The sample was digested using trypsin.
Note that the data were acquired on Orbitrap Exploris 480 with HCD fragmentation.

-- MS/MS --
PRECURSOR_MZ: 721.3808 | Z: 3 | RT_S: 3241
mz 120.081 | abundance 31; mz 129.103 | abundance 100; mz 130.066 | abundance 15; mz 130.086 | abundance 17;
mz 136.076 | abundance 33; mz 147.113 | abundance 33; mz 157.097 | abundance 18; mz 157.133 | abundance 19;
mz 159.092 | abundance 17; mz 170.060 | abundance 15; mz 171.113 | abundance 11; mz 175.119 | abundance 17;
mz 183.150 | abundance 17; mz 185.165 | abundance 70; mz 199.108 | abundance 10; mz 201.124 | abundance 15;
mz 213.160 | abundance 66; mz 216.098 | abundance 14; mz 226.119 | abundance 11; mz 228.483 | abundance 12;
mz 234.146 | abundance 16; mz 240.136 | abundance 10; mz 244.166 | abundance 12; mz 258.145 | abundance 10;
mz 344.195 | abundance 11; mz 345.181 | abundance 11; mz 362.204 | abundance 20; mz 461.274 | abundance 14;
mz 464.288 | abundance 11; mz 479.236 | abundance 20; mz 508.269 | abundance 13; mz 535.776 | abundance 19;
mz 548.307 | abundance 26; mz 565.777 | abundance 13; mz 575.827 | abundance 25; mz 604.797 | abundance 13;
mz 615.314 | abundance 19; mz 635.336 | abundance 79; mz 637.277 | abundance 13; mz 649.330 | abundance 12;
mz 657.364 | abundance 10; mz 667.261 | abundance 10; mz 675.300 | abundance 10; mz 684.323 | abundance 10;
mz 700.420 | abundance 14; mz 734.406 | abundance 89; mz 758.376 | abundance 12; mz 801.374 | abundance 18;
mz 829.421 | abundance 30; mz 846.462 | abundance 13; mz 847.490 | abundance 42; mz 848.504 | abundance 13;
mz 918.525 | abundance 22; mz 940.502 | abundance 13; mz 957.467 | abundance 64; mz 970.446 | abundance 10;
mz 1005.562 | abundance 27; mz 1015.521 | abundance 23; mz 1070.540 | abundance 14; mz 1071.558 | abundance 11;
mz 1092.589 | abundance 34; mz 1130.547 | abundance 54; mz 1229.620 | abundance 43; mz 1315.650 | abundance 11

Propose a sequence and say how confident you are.
  GVSQEKEAQISSAIVSSVQSK (99%)

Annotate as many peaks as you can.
{"a2": 129.10, "y1-NH3": 130.09, "y1": 147.11, "b2": 157.10, "internal IV-CO": 185.17, "internal IS": 201.12, "internal IV": 213.16, "internal SQ": 216.10, "b3-H2O": 226.12, "y2": 234.15, "internal EK-H2O": 240.14, "internal EK": 258.15, "y3-H2O": 344.20, "y3-NH3": 345.18, "y3": 362.20, "y4": 461.27, "b9++": 479.24, "b10++": 535.78, "y5": 548.31, "y6": 635.34, "b13-H2O++": 649.33, "y7": 734.41, "b7": 758.38, "y8": 847.49, "y9": 918.53, "b9": 957.47, "y10": 1005.56, "b10": 1070.54, "y11": 1092.59, "b13": 1315.65}

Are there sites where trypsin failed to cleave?
1 in total, after K6.

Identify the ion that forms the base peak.
The peak at m/z 129.103 is the ion a2, which here means the first 2 residues (GV), charge 1+, minus CO.

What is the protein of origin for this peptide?
Splicing factor, suppressor of white-apricot homolog (SFSWAP, Q12872), residues 907 to 927.

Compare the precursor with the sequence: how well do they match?
We calculate m/z 721.3815, so the error is -1.0 ppm.